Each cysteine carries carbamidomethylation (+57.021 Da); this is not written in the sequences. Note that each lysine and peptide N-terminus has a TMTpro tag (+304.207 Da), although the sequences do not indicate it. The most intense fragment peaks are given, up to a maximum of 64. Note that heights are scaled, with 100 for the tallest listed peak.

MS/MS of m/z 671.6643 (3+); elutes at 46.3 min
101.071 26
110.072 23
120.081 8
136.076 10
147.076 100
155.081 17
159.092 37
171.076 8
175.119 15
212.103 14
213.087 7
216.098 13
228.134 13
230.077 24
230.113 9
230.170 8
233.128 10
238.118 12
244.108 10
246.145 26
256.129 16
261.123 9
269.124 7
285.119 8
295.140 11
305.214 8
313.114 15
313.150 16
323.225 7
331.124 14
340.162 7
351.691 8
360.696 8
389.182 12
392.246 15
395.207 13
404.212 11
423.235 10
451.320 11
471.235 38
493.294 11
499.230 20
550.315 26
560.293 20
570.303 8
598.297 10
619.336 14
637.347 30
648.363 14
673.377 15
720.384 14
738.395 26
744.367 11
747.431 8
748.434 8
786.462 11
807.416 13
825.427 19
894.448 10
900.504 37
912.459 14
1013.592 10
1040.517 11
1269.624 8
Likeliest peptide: STGSTSSQTQPGTGWVQ
Confidence: 99%
Alternatives: none
Calculated mass: 2011.9772 Da
Matched intensity: 56%
Neutral mass: 2011.971 Da
Labelled peaks: {"y1+": 147.076, "y4-H2O+": 471.235, "Imm-W": 159.092, "b4+": 637.347, "Imm-Q": 101.071, "b5+": 738.395, "b3+": 550.315, "y2+": 246.145, "int. PGTGW": 499.230, "b6+": 825.427, "int. PGT": 256.129, "int. PGTG": 313.150, "b1+": 392.246, "b4-H2O+": 619.336, "b5-H2O+": 720.384, "b7+": 912.459, "int. GTG": 216.098, "b6-H2O+": 807.416, "y2-H2O+": 228.134, "int. PGT-H2O": 238.118, "b2+": 493.294, "y7+": 744.367, "b8+": 1040.517, "b7-H2O+": 894.448, "int. PGTGWV": 598.297, "whole tag": 305.214, "b10+": 1269.624}

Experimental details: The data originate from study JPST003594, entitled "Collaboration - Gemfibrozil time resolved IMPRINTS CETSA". Biological source: Homo sapiens. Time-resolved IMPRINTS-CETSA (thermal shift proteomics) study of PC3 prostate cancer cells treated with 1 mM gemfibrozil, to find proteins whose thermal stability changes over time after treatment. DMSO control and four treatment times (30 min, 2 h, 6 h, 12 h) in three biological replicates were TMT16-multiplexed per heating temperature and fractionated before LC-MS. PC3 cells treated with gemfibrozil or DMSO, heat-challenged at several temperatures, soluble proteins digested, TMT16 labelled and pooled per temperature, fractionated offline, analysed on a Q Exactive. Experimental condition: strain: PC3; fraction: 5. Protein cleavage by trypsin. These are HCD spectra acquired on Q Exactive.